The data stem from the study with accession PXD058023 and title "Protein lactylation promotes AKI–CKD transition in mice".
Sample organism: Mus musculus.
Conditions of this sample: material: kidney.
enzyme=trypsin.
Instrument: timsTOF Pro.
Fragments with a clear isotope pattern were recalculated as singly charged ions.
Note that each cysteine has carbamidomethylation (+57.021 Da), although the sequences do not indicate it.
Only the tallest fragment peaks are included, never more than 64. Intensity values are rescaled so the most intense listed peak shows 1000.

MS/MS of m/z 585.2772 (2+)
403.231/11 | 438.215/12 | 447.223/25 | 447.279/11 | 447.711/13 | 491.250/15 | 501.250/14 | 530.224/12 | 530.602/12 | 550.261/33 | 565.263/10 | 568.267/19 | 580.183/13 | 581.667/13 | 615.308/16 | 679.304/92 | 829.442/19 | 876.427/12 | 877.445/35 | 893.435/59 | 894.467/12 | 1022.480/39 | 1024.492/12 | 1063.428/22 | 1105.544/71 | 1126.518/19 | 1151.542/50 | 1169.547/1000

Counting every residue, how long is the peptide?
It has 8 residues.

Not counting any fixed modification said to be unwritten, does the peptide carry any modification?
Yes, the following: hydroxyisobutyrylation on K3 and oxidation on M5.

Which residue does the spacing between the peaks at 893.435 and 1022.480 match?
For a gap of 129.045, the match is glutamate (E), with residue mass 129.043.

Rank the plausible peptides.
FEK[+86.0368]EM[+15.9949]IDR (fairly high)

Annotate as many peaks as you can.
[(1169.547, "prec"), (679.304, "y5"), (893.435, "y6"), (1022.480, "y7"), (550.261, "y4"), (447.223, "y6^2"), (829.442, "y6-CH4SO"), (615.308, "y5-CH4SO"), (491.250, "b3"), (438.215, "y6-H2O^2"), (403.231, "y3")]

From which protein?
2,4-dienoyl-CoA reductase [(3E)-enoyl-CoA-producing], mitochondrial (Decr1, Q9CQ62), residues 258 to 265.